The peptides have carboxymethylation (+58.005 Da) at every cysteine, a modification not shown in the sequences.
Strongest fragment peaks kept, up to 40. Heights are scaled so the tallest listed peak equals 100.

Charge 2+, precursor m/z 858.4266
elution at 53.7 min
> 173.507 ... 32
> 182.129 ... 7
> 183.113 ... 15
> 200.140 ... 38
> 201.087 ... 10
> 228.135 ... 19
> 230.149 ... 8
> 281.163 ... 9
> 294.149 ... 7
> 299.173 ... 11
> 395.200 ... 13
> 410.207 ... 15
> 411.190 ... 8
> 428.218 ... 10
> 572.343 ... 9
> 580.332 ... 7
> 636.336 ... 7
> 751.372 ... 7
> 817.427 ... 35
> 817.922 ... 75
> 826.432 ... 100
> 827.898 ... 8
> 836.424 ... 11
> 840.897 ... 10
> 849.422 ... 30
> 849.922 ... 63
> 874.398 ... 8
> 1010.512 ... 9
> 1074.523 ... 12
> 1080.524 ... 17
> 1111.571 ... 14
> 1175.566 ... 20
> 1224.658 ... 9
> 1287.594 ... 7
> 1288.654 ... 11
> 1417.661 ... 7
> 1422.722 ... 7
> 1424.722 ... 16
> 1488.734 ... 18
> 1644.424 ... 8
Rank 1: QVAELTSITDQLTM(+15.99)K and a sodium ion in place of a proton (+21.982 Da), position not fixed by the fragments (90%)
Source protein: Paramyosin (MEDL_24660, A0A8S3RM96)
Position in protein: 787-801
Marked peaks:
294.15 → y2
395.20 → y3
636.34 → y5
874.40 → y7
1074.52 → y9
1175.57 → y10
1288.65 → y11
1488.73 → y13
228.14 → b2
299.17 → b3
428.22 → b4
1080.52 → b10
1422.72 → b13
230.15 → y2-CH4SO
572.34 → y5-CH4SO
1111.57 → y10-CH4SO
1224.66 → y11-CH4SO
281.16 → b3-H2O
410.21 → b4-H2O
411.19 → b4-NH3
200.14 → a2
826.43 → precursor-CH4SO++
849.42 → precursor-H2O++
849.92 → precursor-NH3++
201.09 → internal AE

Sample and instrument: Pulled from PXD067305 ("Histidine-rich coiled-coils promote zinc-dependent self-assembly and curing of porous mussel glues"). Species sampled: Mytilus edulis. Proteolysis was carried out with trypsin. Measured on Orbitrap Fusion.